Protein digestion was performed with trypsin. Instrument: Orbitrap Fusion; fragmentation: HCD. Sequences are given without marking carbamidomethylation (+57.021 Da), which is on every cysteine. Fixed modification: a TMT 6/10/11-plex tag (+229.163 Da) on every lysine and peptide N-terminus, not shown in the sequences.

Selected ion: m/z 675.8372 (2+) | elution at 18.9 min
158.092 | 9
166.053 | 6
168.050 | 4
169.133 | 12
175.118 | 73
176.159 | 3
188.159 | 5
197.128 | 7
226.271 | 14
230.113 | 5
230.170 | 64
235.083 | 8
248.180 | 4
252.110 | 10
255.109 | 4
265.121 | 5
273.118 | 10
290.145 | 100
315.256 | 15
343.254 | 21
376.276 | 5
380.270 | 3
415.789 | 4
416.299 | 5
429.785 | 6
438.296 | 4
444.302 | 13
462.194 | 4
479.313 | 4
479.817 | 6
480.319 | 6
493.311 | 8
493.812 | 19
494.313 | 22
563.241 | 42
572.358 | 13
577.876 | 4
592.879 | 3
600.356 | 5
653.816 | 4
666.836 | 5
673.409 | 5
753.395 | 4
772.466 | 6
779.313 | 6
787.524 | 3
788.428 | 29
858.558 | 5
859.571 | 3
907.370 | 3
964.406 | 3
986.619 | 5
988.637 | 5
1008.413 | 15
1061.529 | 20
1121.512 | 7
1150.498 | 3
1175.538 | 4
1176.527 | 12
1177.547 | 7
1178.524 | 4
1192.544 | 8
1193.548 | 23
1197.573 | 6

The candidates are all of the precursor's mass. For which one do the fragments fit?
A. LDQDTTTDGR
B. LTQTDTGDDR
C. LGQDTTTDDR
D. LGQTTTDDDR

B.

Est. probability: 99%
Peak identities: 158.092 y1-NH3+; 175.118 y1+; 230.113 internal TQ; 230.170 whole tag; 273.118 y2-NH3+; 290.145 y2+; 315.256 a1+; 343.254 b1+; 416.299 a2+; 444.302 b2+; 462.194 y4+; 563.241 y5+; 572.358 b3+; 666.836 prec-H2O++; 673.409 b4+; 779.313 y7+; 788.428 b5+; 907.370 y8+; 1008.413 y9+; 1061.529 b8+